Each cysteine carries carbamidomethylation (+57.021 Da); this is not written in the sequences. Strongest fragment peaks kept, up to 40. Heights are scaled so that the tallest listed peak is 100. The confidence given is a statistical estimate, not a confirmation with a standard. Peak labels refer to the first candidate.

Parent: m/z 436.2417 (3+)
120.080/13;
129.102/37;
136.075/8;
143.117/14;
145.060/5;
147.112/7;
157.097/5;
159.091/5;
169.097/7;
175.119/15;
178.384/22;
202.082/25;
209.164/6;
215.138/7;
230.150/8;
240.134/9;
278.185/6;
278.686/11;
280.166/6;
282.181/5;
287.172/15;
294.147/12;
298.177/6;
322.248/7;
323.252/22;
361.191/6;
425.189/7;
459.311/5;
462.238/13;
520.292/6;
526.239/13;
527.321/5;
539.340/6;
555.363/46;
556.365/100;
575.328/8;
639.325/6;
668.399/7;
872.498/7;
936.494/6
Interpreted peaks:
mz,ion
129.10,y1-H2O+
147.11,y1+
215.14,a2+
230.15,y2-CH4SO+
294.15,y2+
361.19,y3-CH4SO+
425.19,y3+
462.24,y4-CH4SO+
526.24,y4+
639.33,y5+
668.40,b6+
872.50,y8-CH4SO+
936.49,y8+
Match: IEKPSLLTMM[Oxidation]K (prob. 85%)
Monoisotopic mass: 1305.7036 Da
Error: -0.3 ppm
Share of listed intensity explained: 26%
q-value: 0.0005
Neutral mass: 1305.703 Da
Residues the ladder does not order: I1-K3, P4-L6

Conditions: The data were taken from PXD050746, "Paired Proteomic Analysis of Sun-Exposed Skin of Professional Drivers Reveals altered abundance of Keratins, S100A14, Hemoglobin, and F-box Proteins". The material is from Homo sapiens. Conditions of this sample: material: facial skin (microdermabrasion sample). The peptides result from digestion with trypsin. Fragmentation was carried out by HCD, with Orbitrap Fusion Lumos as the instrument.